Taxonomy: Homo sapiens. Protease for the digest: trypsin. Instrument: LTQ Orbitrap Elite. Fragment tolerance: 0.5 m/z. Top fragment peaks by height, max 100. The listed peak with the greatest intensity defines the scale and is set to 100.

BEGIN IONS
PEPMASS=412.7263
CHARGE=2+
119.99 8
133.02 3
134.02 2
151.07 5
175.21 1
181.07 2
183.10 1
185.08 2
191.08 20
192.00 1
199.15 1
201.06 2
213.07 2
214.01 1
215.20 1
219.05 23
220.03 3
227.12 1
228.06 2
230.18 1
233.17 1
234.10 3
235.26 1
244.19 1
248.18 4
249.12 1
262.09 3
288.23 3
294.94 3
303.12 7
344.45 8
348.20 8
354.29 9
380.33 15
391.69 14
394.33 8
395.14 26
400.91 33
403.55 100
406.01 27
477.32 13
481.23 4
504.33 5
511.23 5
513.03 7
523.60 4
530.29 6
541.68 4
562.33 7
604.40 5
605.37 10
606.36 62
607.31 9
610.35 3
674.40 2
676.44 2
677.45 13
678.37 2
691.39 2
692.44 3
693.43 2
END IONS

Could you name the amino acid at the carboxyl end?
K, that is, lysine.

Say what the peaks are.
mz,ion
151.07,y1
248.18,y2
477.32,y4
606.36,y5
677.45,y6
219.05,b2
348.20,b3
674.40,b6
191.08,a2
403.55,prec-18^2+
607.31,y5 isotope
678.37,y6 isotope

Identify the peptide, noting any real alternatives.
FAETQPK[Label:2H(4)]
Confidence: 98%

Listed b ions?
b2, b3 and b6.

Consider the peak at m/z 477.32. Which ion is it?
The peak at m/z 477.32 is y4: the last 4 residues (TQPK), charge 1+.

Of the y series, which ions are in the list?
y1, y2, y4, y5 and y6.